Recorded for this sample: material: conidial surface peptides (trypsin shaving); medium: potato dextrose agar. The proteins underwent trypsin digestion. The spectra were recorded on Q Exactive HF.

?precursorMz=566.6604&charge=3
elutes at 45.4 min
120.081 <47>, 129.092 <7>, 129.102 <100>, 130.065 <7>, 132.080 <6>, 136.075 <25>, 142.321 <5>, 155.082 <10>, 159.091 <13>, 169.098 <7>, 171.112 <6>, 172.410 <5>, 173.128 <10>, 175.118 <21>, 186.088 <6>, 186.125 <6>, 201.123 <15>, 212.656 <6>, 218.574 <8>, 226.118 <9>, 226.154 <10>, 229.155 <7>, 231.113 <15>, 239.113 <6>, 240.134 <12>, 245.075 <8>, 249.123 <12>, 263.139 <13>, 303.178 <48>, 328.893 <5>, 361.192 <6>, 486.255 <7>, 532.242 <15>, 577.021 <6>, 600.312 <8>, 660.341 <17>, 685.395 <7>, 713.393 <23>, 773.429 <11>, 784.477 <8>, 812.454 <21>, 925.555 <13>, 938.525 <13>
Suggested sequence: AVARDSIVLLKNDQR
Conf.: 99%
Alternatives: -
Modified residues: none
Monoisotopic mass: 1696.9584 Da
Mass error: +0.6 ppm
Share of listed intensity explained: 31%
Bond coverage: 9 of 14
Stretches of unproven order: A1-V2, A3-S6, N12-D13
Fragment matches: y2 = 303.178, b7 = 713.393, y1 = 175.118, b8 = 812.454, y5 = 660.341, y4 = 532.242, b9 = 925.555, y6 = 773.429, b6 = 600.312, a7 = 685.395, b2 = 171.112